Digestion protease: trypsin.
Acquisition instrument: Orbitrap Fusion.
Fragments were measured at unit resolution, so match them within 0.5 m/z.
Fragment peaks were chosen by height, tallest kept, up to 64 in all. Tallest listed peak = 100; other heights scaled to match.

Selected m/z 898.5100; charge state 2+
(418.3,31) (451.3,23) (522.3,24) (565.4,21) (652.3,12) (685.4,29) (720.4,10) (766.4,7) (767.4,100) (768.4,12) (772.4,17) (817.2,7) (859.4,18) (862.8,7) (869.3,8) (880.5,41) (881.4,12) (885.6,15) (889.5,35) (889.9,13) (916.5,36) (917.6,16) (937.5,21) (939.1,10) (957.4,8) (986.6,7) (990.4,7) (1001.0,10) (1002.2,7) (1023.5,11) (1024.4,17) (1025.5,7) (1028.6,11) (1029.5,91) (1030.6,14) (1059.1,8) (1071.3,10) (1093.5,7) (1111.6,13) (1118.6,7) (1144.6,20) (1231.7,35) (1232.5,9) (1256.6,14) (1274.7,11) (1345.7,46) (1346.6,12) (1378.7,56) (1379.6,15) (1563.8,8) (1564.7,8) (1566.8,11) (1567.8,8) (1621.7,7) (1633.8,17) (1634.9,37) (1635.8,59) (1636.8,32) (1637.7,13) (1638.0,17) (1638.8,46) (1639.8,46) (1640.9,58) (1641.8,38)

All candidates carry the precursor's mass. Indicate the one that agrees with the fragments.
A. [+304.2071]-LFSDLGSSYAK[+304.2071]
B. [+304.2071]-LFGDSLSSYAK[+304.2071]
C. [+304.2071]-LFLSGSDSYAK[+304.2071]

A: [+304.2071]-LFSDLGSSYAK[+304.2071]. Per candidate, the matched b and y ions number 20 for A, 15 for B and 13 for C.

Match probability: 0.99
Matched peaks: 418.3: b1 | 451.3: y1 | 522.3: y2 | 565.4: b2 | 652.3: b3 | 685.4: y3 | 767.4: b4 | 768.4: b4 isotope | 772.4: y4 | 859.4: y5 | 880.5: b5 | 881.4: b5 isotope | 889.5: parent-H2O^2+ | 916.5: y6 | 917.6: y6 isotope | 937.5: b6 | 1029.5: y7 | 1030.6: y7 isotope | 1093.5: b8-H2O | 1111.6: b8 | 1144.6: y8 | 1231.7: y9 | 1232.5: y9 isotope | 1256.6: b9-H2O | 1274.7: b9 | 1345.7: b10 | 1346.6: b10 isotope | 1378.7: y10 | 1379.6: y10 isotope